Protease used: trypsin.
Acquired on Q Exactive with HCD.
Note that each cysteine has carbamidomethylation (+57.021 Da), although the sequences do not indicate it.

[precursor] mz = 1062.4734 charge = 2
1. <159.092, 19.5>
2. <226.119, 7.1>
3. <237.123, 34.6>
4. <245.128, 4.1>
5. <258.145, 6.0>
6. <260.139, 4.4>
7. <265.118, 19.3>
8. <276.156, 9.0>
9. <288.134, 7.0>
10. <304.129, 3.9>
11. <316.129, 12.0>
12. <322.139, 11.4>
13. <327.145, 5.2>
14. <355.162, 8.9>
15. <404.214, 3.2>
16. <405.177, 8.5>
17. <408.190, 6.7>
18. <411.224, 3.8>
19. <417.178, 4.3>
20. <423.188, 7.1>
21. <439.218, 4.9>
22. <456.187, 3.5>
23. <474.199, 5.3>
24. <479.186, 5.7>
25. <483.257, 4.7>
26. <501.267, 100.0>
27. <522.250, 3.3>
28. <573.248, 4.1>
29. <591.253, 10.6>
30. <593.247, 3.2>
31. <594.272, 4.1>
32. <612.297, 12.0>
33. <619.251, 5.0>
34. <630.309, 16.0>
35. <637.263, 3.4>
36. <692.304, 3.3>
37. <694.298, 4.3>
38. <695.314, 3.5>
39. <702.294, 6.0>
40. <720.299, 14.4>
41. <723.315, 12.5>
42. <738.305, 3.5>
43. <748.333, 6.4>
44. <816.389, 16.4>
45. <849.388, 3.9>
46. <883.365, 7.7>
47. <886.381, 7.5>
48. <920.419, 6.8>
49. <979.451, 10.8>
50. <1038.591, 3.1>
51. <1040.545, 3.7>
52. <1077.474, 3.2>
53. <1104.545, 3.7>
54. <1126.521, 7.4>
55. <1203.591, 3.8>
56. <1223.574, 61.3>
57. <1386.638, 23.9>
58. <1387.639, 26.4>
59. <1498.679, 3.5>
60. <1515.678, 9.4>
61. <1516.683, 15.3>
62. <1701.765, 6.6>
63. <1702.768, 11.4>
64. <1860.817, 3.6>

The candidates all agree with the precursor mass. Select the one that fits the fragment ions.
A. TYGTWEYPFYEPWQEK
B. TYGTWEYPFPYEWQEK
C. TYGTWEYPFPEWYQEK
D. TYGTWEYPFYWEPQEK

Option D. Matched fragment ions of the b and y series: 14 for A, 13 for B, 13 for C and 16 for D.

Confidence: 99%
Identified fragments:
ion	m/z
imm(W)	159.092
int. PQ	226.119
a2	237.123
int. PF	245.128
y2-H2O	258.145
int. TW-CO	260.139
b2	265.118
y2	276.156
int. TW	288.134
b3-H2O	304.129
int. WE	316.129
b3	322.139
int. EPQ	355.162
y3	404.214
b4-H2O	405.177
int. YPF	408.190
int. TWE	417.178
b4	423.188
int. GTWE	474.199
y4-H2O	483.257
y4	501.267
b5-H2O	591.253
int. PFYW	594.272
y9 2+	612.297
y5	630.309
b6-H2O	720.299
int. PFYWE	723.315
b6	738.305
y6	816.389
b7-H2O	883.365
y7	979.451
y8	1126.521
y9	1223.574
y10	1386.638
y10 isotope	1387.639
y11	1515.678
y11 isotope	1516.683
y12	1701.765
y12 isotope	1702.768